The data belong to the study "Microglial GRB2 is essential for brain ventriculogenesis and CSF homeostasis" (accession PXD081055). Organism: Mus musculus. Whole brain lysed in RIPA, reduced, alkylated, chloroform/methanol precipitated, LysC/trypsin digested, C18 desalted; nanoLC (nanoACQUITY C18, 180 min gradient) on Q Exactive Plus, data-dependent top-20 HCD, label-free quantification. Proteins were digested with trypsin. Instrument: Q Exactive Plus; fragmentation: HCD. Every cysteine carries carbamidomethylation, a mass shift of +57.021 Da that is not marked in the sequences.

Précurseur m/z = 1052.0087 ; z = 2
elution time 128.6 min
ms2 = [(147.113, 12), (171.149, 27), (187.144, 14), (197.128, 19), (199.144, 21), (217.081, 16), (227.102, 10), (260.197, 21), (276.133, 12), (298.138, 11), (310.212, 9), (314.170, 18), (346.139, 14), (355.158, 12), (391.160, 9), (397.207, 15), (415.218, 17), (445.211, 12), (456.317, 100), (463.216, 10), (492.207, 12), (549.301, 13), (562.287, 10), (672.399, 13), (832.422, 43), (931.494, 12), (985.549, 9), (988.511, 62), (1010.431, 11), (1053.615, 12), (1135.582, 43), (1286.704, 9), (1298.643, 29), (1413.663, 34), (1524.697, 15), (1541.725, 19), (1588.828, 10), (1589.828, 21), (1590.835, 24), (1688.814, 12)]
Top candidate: VVDTFQDYFGVCSEPVIK (prob. 0.99)
PTMs: only the fixed ones
Calculated mass: 2102.0030 Da
Precursor error: -0.1 ppm
Cleavages seen: 13 of 17
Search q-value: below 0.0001
Protein match: AP-3 complex subunit mu-2 (Ap3m2, Q8R2R9)
Position in protein: 86-103
Measured neutral mass: 2102.003 Da
Order not fixed by the main ion series: C12-E14, P15-V16
Assigned peaks: y1 (147.113), a2 (171.149), internal PV (197.128), b2 (199.144), internal DT (217.081), internal EP (227.102), y2 (260.197), internal FQ (276.133), internal PVI (310.212), b3 (314.170), internal FQD (391.160), b4-18 (397.207), b4 (415.218), y4 (456.317), internal VDTF (463.216), internal DTFQ (492.207), b5 (562.287), y7 (832.422), y8 (931.494), y9 (988.511), y10 (1135.582), y11 (1298.643), y12 (1413.663), y13-17 (1524.697), y13 (1541.725)